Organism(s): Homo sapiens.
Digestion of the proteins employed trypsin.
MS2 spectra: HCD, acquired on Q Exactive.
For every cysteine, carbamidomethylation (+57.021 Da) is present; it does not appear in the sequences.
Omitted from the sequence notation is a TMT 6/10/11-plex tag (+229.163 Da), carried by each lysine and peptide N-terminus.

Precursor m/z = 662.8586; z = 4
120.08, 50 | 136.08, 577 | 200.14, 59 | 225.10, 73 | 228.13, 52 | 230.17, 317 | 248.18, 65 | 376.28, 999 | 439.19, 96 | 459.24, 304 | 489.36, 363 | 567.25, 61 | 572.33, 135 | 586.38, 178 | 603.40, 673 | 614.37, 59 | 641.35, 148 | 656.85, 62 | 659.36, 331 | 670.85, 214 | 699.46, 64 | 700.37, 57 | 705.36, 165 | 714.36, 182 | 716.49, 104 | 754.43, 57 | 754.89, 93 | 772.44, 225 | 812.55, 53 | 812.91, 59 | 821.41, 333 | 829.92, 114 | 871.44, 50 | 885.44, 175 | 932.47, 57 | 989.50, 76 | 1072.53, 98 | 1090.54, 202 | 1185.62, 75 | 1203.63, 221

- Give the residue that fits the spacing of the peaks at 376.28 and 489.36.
  They sit 113.08 apart, and that matches leucine or isoleucine (L/I) (residue mass 113.08).

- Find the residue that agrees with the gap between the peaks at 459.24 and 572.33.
  Gap 113.09: leucine or isoleucine (L/I), residue mass 113.08.

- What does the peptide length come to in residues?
  Residues: 19.

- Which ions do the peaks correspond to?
  y1 = 376.28; y2 = 489.36; y3 = 603.40; y4 = 716.49; b2 = 459.24; b3 = 572.33; b4 = 659.36; b5 = 772.44; b6 = 932.47; b7 = 989.50; b8 = 1090.54; b9 = 1203.63; b10(2+) = 670.85; b11(2+) = 714.36; b13(2+) = 821.41; b14(2+) = 885.44; y3-17 = 586.38; y4-17 = 699.46; b4-18 = 641.35; b5-18 = 754.43; b8-18 = 1072.53; b9-18 = 1185.62; b11-18(2+) = 705.36; b12-18(2+) = 754.89; int(LN-28) = 200.14; int(HS) = 225.10; int(LN) = 228.13; int(HSVD) = 439.19; immonium Y = 136.08; cleaved tag = 230.17

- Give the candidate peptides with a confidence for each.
  NDLSICGTLHSVDQYLNIK
Assignment confidence: 99%

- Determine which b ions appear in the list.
  b2, b3, b4, b5, b6, b7, b8, b9, b10, b11, b13 and b14.

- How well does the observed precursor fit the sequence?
  Expected m/z 662.8584; deviation +0.3 ppm.